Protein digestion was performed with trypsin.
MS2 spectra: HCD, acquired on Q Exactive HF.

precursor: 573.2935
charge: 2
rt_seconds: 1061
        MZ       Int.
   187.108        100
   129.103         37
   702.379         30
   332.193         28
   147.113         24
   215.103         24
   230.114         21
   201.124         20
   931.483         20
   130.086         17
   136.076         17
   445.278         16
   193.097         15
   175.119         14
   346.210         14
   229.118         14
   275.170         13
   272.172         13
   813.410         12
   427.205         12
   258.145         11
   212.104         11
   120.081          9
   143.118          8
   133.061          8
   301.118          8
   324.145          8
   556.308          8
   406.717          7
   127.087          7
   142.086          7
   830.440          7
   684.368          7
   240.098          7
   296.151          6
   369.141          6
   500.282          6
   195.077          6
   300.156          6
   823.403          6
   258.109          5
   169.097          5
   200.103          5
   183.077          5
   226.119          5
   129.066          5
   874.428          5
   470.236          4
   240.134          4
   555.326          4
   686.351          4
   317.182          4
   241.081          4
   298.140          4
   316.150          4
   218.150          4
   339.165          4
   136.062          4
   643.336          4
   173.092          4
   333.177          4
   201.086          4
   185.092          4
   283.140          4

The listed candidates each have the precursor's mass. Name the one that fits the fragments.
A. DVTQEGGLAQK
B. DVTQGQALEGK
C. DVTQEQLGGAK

DVTQEQLGGAK, choice C.

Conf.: confident, 99%
Assignments:
m/z 129.066: internal GA
m/z 129.103: y1-H2O
m/z 130.086: y1-NH3
m/z 147.113: y1
m/z 187.108: a2
m/z 201.124: y2-NH3
m/z 212.104: internal TQ-H2O
m/z 215.103: b2
m/z 218.150: y2
m/z 230.114: internal TQ
m/z 240.098: internal QE-H2O
m/z 258.109: internal QE
m/z 258.145: y3-NH3
m/z 275.170: y3
m/z 298.140: b3-H2O
m/z 316.150: b3
m/z 332.193: y4
m/z 406.717: y8-H2O++
m/z 445.278: y5
m/z 556.308: y6-NH3
m/z 684.368: y7-H2O
m/z 702.379: y7
m/z 813.410: y8-NH3
m/z 830.440: y8
m/z 931.483: y9